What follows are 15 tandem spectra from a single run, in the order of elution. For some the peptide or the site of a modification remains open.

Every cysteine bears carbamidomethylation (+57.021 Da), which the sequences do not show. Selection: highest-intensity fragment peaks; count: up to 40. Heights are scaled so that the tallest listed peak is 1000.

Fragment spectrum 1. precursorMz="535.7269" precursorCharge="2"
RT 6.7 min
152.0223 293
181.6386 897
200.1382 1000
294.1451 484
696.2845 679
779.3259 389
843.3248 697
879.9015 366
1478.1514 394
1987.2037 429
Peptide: NLM(ox)TEGDM(ox)K 0.75
Peak annotations: 200.1382 -> a2; 294.1451 -> y2; 696.2845 -> y6; 779.3259 -> y7-CH4SO; 843.3248 -> y7

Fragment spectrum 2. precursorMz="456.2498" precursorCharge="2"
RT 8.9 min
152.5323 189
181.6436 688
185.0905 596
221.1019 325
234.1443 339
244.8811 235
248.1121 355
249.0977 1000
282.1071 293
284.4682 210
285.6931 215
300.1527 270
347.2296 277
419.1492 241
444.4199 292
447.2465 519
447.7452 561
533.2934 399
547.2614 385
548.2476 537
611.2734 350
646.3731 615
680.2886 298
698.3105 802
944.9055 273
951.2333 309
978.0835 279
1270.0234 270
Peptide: unknown

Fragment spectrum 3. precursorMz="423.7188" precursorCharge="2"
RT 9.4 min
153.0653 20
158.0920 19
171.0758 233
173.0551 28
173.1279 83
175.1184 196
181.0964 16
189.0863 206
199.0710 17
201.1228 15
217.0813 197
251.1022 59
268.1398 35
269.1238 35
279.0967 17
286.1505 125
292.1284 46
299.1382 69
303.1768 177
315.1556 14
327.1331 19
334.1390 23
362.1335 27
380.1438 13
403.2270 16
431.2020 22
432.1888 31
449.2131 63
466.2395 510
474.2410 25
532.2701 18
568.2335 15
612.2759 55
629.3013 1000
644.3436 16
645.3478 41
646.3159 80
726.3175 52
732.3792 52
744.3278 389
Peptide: SLNEVER 0.50
Peak annotations: 158.0920 -> y1-NH3; 173.1279 -> a2; 175.1184 -> y1; 201.1228 -> b2; 286.1505 -> y2-H2O; 403.2270 -> y3; 532.2701 -> y4; 646.3159 -> y5

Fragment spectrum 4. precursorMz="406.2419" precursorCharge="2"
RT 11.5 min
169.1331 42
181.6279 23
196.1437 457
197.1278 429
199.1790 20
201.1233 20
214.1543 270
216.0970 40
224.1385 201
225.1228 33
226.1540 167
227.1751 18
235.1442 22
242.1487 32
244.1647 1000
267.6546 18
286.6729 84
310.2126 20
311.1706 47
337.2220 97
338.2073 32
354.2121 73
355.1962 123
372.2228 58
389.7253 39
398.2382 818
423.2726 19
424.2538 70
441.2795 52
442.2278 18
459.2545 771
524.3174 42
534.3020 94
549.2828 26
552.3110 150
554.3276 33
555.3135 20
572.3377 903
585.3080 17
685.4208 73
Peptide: no confident match

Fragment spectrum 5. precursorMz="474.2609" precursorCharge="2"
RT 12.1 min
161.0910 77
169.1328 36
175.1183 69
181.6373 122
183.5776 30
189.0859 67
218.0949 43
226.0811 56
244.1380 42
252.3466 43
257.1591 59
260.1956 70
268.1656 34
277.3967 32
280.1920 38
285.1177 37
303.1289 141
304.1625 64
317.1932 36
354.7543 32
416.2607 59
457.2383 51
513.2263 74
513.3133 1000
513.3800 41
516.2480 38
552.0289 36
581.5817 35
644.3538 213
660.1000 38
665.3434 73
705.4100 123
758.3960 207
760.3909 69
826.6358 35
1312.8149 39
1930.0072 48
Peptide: not identified

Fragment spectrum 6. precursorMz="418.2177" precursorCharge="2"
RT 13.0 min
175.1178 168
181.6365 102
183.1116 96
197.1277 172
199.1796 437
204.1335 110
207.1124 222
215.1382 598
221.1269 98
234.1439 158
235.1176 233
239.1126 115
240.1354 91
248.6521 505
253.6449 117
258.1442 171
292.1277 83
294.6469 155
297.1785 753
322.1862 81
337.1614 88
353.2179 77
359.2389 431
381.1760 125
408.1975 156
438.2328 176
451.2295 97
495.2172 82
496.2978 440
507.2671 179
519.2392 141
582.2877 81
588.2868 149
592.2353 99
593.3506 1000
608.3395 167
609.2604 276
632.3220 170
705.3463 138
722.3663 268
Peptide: unidentified

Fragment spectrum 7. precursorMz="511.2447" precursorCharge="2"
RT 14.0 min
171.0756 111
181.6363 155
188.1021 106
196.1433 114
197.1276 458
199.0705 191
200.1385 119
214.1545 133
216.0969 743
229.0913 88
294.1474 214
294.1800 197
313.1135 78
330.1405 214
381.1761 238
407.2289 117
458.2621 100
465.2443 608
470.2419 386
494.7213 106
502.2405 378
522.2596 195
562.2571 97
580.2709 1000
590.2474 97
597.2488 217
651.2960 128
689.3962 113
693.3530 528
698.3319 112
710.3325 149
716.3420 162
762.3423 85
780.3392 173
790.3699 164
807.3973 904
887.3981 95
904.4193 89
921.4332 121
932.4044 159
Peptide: QIEEDIM(ox)K 0.90
Explained intensity: 20%
Source protein: Serine/threonine protein kinase KIN1 (KIN1, P13185)
Species: Saccharomyces cerevisiae
Peak annotations: 214.1545 -> a2; 294.1474 -> y2; 407.2289 -> y3; 502.2405 -> prec-H2O++; 522.2596 -> y4; 597.2488 -> b5-H2O; 651.2960 -> y5; 710.3325 -> b6-H2O; 716.3420 -> y6-CH4SO; 780.3392 -> y6

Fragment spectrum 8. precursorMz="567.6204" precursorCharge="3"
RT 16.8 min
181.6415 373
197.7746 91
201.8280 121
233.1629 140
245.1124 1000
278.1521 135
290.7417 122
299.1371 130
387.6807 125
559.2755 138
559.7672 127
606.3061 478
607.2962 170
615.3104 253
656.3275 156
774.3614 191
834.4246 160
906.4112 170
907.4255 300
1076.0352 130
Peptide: no confident match

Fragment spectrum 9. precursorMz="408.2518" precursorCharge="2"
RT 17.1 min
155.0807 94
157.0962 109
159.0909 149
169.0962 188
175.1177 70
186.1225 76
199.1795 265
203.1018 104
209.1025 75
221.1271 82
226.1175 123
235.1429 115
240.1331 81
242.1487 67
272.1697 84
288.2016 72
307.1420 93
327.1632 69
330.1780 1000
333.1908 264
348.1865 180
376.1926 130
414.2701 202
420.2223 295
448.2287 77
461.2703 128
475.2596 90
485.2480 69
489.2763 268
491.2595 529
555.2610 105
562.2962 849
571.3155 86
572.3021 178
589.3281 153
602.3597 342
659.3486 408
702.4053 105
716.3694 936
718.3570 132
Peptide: LLQISNK 0.85
Explained intensity: 25%
Source protein: Vacuolar basic amino acid transporter VSB1 (VSB1, P53273)
Species: Saccharomyces cerevisiae
Peak annotations: 199.1795 -> a2; 330.1780 -> y3-H2O; 348.1865 -> y3; 461.2703 -> y4; 571.3155 -> y5-H2O; 572.3021 -> y5-NH3; 589.3281 -> y5; 702.4053 -> y6

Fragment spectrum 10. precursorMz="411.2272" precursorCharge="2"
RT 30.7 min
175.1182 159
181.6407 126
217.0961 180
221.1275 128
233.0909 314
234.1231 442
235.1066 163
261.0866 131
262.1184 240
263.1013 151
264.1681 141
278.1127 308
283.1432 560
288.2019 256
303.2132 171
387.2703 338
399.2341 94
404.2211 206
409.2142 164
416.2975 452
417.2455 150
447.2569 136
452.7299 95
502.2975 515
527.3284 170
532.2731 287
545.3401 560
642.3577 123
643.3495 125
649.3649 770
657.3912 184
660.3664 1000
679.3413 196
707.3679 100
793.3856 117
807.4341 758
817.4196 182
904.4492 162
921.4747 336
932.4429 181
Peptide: ATFDVLR 0.90
Explained intensity: 19%
Source protein: Vacuolar membrane protease (PFF1, P38244)
Species: Saccharomyces cerevisiae
Peak annotations: 175.1182 -> y1; 288.2019 -> y2; 387.2703 -> y3; 502.2975 -> y4; 649.3649 -> y5

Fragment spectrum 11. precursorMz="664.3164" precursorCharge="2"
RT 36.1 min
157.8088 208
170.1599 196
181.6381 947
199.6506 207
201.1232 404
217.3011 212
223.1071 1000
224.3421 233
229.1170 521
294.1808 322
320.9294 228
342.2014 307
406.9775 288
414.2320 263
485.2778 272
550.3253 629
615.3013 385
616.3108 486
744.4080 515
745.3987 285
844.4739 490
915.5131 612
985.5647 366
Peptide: unknown

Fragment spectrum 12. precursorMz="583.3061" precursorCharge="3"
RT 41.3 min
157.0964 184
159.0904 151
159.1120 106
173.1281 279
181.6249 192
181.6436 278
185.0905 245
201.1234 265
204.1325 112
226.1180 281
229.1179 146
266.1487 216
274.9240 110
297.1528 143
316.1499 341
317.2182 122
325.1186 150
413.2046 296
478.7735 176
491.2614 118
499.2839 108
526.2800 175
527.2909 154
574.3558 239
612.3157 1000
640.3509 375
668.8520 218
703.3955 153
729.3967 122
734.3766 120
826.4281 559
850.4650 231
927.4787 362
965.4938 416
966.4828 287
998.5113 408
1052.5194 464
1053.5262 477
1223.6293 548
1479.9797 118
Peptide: none found

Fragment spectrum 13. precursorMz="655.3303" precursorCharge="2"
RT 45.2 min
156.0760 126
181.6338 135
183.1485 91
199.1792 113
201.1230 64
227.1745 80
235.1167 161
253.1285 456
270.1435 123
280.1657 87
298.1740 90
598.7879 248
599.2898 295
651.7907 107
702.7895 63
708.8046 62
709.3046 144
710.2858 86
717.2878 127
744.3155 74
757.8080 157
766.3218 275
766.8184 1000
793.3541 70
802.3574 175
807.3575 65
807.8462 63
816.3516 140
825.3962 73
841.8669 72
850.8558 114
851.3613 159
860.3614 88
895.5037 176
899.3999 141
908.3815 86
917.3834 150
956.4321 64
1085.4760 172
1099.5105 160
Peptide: not identified

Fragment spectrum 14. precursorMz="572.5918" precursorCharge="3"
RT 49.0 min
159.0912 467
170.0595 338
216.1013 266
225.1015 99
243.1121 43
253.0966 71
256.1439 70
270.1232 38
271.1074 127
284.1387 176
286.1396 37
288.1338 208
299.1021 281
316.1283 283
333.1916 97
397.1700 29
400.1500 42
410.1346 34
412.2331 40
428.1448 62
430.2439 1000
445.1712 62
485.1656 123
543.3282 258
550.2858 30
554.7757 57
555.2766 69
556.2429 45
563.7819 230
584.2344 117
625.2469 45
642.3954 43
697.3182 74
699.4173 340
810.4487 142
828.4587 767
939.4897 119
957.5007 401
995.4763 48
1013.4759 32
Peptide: no confident match

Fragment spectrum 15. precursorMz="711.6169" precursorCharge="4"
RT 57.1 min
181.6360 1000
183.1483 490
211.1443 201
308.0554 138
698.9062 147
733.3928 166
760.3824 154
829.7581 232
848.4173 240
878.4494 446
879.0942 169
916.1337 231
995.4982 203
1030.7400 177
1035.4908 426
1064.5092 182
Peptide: no confident match

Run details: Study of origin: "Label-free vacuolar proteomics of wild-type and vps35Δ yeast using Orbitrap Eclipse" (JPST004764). Sample source (organism): Saccharomyces cerevisiae. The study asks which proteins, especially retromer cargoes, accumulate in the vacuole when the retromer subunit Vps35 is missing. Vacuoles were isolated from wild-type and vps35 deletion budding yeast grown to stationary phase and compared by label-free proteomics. Conditions of this sample: strain: BY4741; material: isolated vacuoles; genotype: wild type; time: stationary phase. Digested with trypsin. Instrument used: Orbitrap Eclipse. Fragmentation used: HCD.